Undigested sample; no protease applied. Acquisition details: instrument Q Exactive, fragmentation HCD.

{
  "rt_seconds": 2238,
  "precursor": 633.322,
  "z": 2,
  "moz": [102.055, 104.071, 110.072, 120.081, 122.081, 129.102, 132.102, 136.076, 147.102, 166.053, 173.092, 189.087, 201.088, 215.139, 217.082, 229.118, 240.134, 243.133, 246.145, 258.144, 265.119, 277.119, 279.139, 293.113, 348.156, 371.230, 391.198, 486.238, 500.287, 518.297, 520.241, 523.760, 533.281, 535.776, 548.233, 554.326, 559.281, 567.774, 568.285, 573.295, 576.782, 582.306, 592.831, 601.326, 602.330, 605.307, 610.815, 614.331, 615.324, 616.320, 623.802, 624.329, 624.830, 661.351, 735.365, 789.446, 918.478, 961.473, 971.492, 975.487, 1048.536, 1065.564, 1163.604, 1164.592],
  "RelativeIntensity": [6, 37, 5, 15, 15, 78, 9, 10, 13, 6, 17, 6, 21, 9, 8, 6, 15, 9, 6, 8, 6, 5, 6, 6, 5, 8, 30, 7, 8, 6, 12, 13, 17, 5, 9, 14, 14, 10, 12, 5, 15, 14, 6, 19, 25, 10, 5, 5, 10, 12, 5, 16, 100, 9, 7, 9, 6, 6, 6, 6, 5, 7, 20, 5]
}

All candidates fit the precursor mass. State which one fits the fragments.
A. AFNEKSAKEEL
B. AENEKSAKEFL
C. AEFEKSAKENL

(C)
b and y ions matched to peaks: 2 for A, 5 for B and 10 for C.

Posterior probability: 0.99
What each peak is: 132.102 is y1 +L; 246.145 is y2 +N; 661.351 is y6; 789.446 is y7 +K; 918.478 is y8 +E; 1065.564 is y9 +F; 533.281 is y9++; 201.088 is b2 +AE; 348.156 is b3 +F; 567.774 is b10++; 229.118 is y2-NH3; 1048.536 is y9-NH3; 173.092 is a2; 102.055 is imm(E); 120.081 is imm(F)